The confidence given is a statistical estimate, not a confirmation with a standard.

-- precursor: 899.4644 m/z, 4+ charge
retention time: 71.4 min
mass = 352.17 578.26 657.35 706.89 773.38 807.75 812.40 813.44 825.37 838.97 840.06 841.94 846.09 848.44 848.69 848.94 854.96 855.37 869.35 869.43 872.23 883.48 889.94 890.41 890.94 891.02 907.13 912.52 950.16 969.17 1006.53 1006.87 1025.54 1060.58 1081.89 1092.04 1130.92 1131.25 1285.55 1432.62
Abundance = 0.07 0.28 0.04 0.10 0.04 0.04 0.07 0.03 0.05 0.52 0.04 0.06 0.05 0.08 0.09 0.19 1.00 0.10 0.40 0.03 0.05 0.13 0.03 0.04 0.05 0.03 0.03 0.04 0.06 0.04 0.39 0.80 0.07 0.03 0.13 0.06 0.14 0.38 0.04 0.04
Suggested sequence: VERSEIVVGSKEVPPKEGEPTGDDAIKGIPEFW
Conf.: 0.90
Also possible: n/a
Elemental formula: C161H252N40O53
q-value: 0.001
Protein: Uncharacterized protein (CHLRE_09g416350v5, A8J513)
Location: 75-107
Measured neutral mass: 3593.828 Da
Order taken from the database: V1-V7, G9-E12, P14-E19, P20-D24, K27-I29, P30-E31
Interpreted peaks:
- 352.17: y2
- 578.26: y4
- 657.35: b12++
- 706.89: b13++
- 773.38: y14++
- 813.44: b7
- 869.43: b25+++
- 907.13: b26+++
- 912.52: b8
- 1006.53: b29+++
- 1006.87: b29+++ iso1
- 1025.54: b19++
- 1060.58: y9
- 1081.89: b31+++
- 1092.04: y20++
- 1130.92: b32+++
- 1131.25: b32+++ iso1

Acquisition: Material from Chlamydomonas reinhardtii was analysed. Sample details: run type: fraction series; strain: UTEX 90; material: whole-cell native extract; treatment: DSSO crosslinking (0.5 mM, 1 hour); extract: size exclusion chromatography fraction of native extract; fraction: SEC fraction 14. Digested with chymotrypsin. MS/MS on Orbitrap Fusion Lumos, fragmentation by CID.